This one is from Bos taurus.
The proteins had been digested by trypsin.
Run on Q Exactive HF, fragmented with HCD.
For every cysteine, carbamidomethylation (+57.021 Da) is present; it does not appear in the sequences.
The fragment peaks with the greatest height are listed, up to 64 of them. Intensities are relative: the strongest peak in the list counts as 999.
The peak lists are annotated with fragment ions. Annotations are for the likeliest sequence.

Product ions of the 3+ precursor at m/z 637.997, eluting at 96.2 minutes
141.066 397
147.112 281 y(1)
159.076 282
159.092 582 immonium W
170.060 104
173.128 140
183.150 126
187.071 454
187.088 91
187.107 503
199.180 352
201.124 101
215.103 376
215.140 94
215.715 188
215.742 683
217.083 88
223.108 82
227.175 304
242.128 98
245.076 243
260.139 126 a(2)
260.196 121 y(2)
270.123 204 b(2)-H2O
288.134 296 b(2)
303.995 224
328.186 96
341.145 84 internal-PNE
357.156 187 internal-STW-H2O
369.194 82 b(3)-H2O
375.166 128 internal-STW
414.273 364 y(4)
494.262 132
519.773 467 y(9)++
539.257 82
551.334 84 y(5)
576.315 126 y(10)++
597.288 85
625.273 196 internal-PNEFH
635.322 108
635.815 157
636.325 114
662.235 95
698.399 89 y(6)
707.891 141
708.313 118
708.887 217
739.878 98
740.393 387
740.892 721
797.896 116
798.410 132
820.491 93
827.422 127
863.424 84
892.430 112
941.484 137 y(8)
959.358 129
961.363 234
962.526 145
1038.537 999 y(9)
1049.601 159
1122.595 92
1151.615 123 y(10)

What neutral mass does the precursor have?
In daltons, 1910.969, from (m/z − 1.00728) × 3.

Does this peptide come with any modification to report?
No modifications to list.

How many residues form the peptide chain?
The peptide has 16 residues.

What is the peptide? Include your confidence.
WTVSTWLPNEFHPGIK [near certain]

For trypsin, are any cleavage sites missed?
No, none.

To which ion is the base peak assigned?
The peak at m/z 1038.537 comes from y(9), that is, the last 9 residues (PNEFHPGIK), charge 1+.

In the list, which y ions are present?
y1, y2, y4, y5, y6, y8, y9 and y10.

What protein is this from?
Retrotransposon-like protein 1 (RTL1, Q52QI2), residues 376 to 391.